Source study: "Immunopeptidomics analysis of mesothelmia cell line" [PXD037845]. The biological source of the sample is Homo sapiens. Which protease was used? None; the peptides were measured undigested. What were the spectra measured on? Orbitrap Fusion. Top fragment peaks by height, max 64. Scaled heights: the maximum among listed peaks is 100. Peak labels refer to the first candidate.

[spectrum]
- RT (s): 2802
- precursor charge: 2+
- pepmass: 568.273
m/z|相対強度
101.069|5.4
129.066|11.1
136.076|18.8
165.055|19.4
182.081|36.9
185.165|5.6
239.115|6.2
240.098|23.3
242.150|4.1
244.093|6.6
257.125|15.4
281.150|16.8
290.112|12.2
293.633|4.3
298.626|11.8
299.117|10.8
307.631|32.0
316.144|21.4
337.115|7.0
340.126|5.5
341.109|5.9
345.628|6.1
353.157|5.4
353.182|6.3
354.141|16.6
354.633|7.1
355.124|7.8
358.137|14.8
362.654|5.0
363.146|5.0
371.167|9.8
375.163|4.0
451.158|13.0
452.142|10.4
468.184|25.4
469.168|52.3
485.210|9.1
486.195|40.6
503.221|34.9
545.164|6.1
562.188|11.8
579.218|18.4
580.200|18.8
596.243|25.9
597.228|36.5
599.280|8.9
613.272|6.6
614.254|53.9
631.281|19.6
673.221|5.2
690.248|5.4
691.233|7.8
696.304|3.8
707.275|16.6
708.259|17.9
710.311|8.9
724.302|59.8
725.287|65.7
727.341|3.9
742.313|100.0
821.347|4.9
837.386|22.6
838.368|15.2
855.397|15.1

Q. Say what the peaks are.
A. immonium Y = 136.076, y1 = 182.081, b2-H2O = 239.115, b2-NH3 = 240.098, int QL = 242.150, int DQ = 244.093, b2 = 257.125, y2 = 281.150, b3-H2O = 353.157, b3-NH3 = 354.141, int QND = 358.137, b3 = 371.167, b4-H2O = 468.184, b4-NH3 = 469.168, b4 = 486.195, b5-H2O = 596.243, b5-NH3 = 597.228, b5 = 614.254, b6-H2O = 724.302, b6-NH3 = 725.287, b6 = 742.313, b7-H2O = 837.386, b7-NH3 = 838.368, b7 = 855.397

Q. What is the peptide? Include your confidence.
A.
1. QQNDQQLVY, probability 99%